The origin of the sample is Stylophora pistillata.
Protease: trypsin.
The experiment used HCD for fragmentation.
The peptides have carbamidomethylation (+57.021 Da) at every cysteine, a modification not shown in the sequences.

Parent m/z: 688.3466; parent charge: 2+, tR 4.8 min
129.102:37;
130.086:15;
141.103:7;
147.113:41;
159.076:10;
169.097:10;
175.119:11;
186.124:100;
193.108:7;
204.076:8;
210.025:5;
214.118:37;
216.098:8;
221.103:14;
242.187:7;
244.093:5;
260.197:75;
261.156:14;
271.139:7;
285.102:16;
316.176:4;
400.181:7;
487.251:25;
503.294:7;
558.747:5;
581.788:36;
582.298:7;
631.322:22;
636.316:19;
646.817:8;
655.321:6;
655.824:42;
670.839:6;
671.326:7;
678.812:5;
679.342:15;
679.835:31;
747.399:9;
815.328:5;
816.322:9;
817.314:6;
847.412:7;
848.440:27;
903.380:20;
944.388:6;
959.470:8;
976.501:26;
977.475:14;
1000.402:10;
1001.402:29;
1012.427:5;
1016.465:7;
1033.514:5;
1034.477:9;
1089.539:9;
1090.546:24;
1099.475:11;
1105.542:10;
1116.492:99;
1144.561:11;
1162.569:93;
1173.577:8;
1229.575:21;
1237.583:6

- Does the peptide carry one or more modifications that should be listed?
  No, none to report.

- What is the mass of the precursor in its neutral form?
  (m/z − 1.00728) × 2 = 1374.679 Da.

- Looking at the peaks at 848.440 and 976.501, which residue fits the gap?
  Delta = 128.061; match: glutamine (Q) (residue mass 128.059).

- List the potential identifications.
  NVGEQTSREDLK (very high)

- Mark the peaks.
  186.124: a2; 1116.492: b10; 1162.569: y10; 260.197: y2; 147.113: y1; 214.118: b2; 129.102: y1-H2O; 581.788: y10++; 679.835: prec-NH3++; 848.440: y7; 976.501: y8; 631.322: y11++; 1229.575: b11; 130.086: y1-NH3; 679.342: prec-H2O++; 1144.561: y10-H2O; 1105.542: y9; 747.399: y6; 959.470: y8-NH3; 242.187: y2-H2O; 271.139: b3; 400.181: b4; 558.747: b10++
Likely co-fragmented peptide: HM[Oxidation]LEGTTTPEGGK, charge 2, m/z 687.32; its peaks: 261.156: y3; 285.102: b2; 487.251: y5; 847.412: y9; 1089.539: y11